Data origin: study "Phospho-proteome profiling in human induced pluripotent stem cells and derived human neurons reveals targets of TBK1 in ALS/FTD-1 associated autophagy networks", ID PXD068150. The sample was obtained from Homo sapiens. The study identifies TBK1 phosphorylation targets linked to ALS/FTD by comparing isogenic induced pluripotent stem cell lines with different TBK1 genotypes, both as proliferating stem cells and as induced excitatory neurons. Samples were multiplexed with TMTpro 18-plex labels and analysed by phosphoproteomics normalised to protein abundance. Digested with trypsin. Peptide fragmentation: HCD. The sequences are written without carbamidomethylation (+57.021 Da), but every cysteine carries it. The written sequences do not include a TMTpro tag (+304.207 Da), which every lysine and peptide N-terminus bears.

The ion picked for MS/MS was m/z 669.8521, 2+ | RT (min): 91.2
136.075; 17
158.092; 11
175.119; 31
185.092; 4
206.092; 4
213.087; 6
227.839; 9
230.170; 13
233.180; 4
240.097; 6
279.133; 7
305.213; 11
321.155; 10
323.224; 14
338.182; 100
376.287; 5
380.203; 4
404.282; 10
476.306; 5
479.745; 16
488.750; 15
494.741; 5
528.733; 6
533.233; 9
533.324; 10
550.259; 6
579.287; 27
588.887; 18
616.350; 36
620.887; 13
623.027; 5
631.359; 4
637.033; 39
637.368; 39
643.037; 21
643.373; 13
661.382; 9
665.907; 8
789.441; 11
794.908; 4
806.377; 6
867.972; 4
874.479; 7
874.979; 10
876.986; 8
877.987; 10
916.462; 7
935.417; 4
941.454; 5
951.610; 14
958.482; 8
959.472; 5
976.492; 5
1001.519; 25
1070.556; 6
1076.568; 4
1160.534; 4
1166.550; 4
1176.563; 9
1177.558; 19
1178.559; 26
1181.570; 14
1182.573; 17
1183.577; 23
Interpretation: VEQQPDYR
How sure: 99%
Chemical formula: C52[13C]7H92N14[15N]2O19
Precursor error: -0.3 ppm
Share of listed intensity explained: 35%
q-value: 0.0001
Protein match: Afadin (AFDN, P55196)
Residues: 578-585
Species: Homo sapiens
Residues the ladder does not order: P5-D6
Fragment annotation:
imm(Y) 136.075
y1-NH3 158.092
y1 175.119
tag ion 305.213
y2-NH3 321.155
y2 338.182
a1 376.287
b1 404.282
y4-NH3 533.233
b2 533.324
y4 550.259
b3-H2O 643.373
b3 661.382
b4 789.441
y6 806.377
y7 935.417
b6 1001.519